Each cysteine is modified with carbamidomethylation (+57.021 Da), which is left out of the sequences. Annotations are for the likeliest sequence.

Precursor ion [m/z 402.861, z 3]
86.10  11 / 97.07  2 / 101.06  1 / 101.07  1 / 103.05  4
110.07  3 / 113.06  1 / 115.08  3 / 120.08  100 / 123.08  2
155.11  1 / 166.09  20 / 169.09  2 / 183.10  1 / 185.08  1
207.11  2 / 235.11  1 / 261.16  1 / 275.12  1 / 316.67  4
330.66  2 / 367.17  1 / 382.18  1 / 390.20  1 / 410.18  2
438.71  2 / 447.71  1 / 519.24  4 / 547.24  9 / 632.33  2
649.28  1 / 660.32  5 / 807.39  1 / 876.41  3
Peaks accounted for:
166.09	y1 +F
410.18	b4
547.24	b5 +H
660.32	b6 +I
330.66	b6^2+
807.39	b7 +F
447.71	b8^2+ +S
390.20	y6-H2O^2+
876.41	b8-H2O
438.71	b8-H2O^2+
382.18	a4
519.24	a5
632.33	a6
207.11	int(FS-CO)
235.11	int(FS)
275.12	int(HH)
86.10	imm L/I
101.07	imm Q
110.07	imm H
120.08	imm F
Candidate sequences:
1) SGQHHIFSFF	99%
Molecular formula: C58H75N15O14
Share of listed intensity explained: 87%
From protein: Ankyrin-2 (Ank2, Q8C8R3)
Position in protein: 1362-1371
Taxon: Mus musculus
Observed mass: 1205.561 Da
Peptide ends: one end was not made by the enzyme

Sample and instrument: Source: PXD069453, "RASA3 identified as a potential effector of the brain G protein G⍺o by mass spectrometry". Species sampled: Mus musculus. Conditions of this sample: material: whole brain lysate immunoprecipitate; treatment: anti-Gαo IP, GTPγS; dose: 100 µM nucleotide; extract: gel plug in-gel tryptic digest. Digestion of the proteins employed trypsin. Instrument for these spectra: Q Exactive Plus.